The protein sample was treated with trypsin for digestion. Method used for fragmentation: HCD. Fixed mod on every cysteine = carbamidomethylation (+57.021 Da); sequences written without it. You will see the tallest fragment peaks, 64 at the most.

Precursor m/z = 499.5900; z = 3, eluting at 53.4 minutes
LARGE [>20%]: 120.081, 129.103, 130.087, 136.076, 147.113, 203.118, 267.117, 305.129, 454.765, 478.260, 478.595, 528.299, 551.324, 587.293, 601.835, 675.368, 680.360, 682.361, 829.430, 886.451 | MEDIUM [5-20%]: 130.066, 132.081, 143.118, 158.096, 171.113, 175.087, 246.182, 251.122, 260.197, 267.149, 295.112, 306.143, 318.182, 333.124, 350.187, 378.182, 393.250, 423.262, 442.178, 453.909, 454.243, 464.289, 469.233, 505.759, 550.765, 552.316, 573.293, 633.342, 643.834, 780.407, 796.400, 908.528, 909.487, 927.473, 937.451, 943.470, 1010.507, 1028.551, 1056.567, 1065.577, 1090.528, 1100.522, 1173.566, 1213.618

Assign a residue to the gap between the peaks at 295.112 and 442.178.
The match is phenylalanine (F): gap 147.066, residue mass 147.068.

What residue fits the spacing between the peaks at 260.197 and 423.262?
The match is tyrosine (Y): gap 163.065, residue mass 163.063.

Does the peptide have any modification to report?
Yes, modified as follows: oxidation on M1.

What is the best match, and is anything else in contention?
M(ox)FFFSRLEYLK
ID confidence: strong, 90%

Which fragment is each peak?
120.08: immonium F | 129.10: y1-H2O | 130.09: y1-NH3 | 136.08: immonium Y | 147.11: y1 | 260.20: y2 | 267.12: a2 | 295.11: b2 | 378.18: b3-CH4SO | 423.26: y3 | 442.18: b3 | 454.77: y7++ | 478.26: p-CH4SO+++ | 478.60: p-CH4SO+++ isotope | 528.30: y8++ | 601.84: y9++ | 675.37: y10++ | 908.53: y7 | 1010.51: b8-CH4SO

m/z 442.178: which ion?
The peak at m/z 442.178 comes from b3, that is, the first 3 residues (MFF), charge 1+.

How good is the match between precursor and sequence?
With a calculated m/z of 499.5917, the error comes to -3.5 ppm.

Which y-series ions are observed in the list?
y1, y2, y3, y7, y8, y9 and y10.

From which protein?
rRNA methyltransferase 3, mitochondrial (MRM3, Q9HC36), residues 143 to 153.